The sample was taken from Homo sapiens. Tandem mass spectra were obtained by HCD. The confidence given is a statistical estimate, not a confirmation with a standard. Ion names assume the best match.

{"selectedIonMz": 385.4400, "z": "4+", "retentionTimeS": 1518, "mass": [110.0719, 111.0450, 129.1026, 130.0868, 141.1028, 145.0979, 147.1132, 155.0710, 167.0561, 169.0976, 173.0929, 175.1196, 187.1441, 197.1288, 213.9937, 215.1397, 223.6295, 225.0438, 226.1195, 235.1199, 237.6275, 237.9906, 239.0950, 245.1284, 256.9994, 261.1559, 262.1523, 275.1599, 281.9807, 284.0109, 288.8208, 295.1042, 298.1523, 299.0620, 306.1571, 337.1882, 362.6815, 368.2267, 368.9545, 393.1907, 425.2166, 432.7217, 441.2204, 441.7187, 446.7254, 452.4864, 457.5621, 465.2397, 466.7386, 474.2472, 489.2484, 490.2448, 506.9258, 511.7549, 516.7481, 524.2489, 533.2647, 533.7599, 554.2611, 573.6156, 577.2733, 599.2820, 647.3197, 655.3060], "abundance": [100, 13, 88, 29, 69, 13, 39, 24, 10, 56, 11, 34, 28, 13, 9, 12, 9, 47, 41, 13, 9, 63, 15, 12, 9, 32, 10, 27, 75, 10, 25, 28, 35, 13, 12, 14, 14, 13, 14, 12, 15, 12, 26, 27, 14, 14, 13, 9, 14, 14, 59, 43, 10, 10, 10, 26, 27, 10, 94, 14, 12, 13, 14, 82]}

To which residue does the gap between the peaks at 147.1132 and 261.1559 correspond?
The peaks are 114.0427 apart, matching asparagine (N) with residue mass 114.0429.

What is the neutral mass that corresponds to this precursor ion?
1537.731 Da, calculated as (m/z − 1.00728) × 4.

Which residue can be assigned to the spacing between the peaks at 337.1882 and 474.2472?
The gap is 137.0590, which matches histidine (H), residue mass 137.0589.

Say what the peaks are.
110.0719 -> H immonium, 129.1026 -> y1-H2O, 130.0868 -> y1-NH3, 141.1028 -> a2, 147.1132 -> y1, 169.0976 -> b2, 237.6275 -> b5^2+, 245.1284 -> y4^2+, 261.1559 -> y2, 298.1523 -> b9^3+, 306.1571 -> internal PAH, 337.1882 -> b4, 393.1907 -> internal AHPS, 441.2204 -> y8^2+, 441.7187 -> y8^2+ isotope, 446.7254 -> b9^2+, 457.5621 -> y13^3+, 474.2472 -> b5, 489.2484 -> y4, 490.2448 -> internal PAHPS, 533.2647 -> y10^2+, 577.2733 -> internal PSPHAS, 647.3197 -> y6

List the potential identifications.
PAPAHPSPHASPMNK
Assignment confidence: 0.90